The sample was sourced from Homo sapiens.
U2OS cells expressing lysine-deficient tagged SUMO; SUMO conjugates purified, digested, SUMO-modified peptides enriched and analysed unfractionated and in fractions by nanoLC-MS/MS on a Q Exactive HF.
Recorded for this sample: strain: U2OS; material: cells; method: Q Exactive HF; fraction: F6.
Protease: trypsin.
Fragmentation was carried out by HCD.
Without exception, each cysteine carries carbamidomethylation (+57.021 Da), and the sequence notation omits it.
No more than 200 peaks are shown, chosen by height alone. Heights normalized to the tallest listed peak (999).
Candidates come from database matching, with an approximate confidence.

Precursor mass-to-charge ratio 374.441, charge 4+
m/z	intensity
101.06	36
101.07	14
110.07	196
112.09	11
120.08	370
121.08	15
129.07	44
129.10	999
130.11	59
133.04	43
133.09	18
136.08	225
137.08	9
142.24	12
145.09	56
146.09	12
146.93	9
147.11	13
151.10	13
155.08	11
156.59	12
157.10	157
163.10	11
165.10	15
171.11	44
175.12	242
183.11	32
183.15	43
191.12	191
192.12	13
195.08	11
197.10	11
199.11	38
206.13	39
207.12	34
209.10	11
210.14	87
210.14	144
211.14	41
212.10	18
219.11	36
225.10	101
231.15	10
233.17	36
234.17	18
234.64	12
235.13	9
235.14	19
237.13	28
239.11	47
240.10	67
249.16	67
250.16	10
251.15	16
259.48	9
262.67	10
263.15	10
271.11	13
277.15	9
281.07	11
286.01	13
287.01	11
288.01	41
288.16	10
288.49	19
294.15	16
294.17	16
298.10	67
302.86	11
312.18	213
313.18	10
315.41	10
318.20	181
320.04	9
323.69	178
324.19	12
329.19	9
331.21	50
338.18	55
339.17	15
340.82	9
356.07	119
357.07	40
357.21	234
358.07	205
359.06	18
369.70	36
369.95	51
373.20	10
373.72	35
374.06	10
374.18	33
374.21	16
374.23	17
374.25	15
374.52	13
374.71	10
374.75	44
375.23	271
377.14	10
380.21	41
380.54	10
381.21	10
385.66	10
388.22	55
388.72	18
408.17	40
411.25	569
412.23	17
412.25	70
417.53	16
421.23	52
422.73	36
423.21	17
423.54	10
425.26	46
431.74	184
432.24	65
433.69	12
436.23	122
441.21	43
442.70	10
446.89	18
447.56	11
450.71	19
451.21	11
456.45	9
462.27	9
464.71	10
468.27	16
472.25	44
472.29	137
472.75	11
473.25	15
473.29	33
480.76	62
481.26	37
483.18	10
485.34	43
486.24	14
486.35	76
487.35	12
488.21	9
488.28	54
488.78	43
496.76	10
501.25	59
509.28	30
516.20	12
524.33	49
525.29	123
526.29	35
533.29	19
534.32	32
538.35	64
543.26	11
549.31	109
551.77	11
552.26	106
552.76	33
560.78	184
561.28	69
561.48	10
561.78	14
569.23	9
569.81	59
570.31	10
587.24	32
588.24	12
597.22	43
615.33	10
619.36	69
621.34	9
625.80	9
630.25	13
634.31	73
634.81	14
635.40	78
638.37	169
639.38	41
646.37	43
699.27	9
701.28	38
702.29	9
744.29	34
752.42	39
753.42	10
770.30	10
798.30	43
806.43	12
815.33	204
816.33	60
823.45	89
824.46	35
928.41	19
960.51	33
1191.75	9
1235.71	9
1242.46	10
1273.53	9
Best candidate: GVAFCHANNIVHR, probability 0.99
PTMs: only the fixed ones; Calculated monoisotopic mass: 1493.7310 Da; Share of listed intensity explained: 44%; Backbone bonds with an ion: 11 of 12; Protein match: Cyclin-dependent kinase 20 (CDK20, Q8IZL9); Protein positions: 114-126
Peak identities: imm(H) at 110.07, imm(R-NH3) at 112.09, imm(F) at 120.08, imm(F) iso1 at 121.08, a2 at 129.10, a2 iso1 at 130.11, imm(C(cam)) at 133.04, y2²⁺ at 156.59, b2 at 157.10, int(VA) at 171.11, y1 at 175.12, int(AF-CO) at 191.12, int(AF-CO) iso1 at 192.12, y3²⁺ at 206.13, int(HA) at 209.10, int(AF) at 219.11, int(VH) at 237.13, y4²⁺ at 262.67, y2-H2O at 294.17, int(CH) at 298.10, y2 at 312.18, y3 at 411.25, y7²⁺ at 412.23, y3 iso1 at 412.25, y10³⁺ at 423.21, y10³⁺ iso1 at 423.54, y11³⁺ at 446.89, y8-NH3²⁺ at 472.25, y8-NH3²⁺ iso1 at 472.75, y8²⁺ at 480.76, y8²⁺ iso1 at 481.26, int(CHAN) at 483.18, int(AFCH) at 516.20, y4 at 524.33, y9-NH3²⁺ at 552.26, y9-NH3²⁺ iso1 at 552.76, y9²⁺ at 560.78, y9²⁺ iso1 at 561.28, y9²⁺ iso2 at 561.78, y5-NH3 at 621.34, y10-NH3²⁺ at 625.80, y10²⁺ at 634.31, y10²⁺ iso1 at 634.81, y5 at 638.37, y5 iso1 at 639.38, y6 at 752.42, y6 iso1 at 753.42, y7-NH3 at 806.43, y7 at 823.45, y7 iso1 at 824.46, y8 at 960.51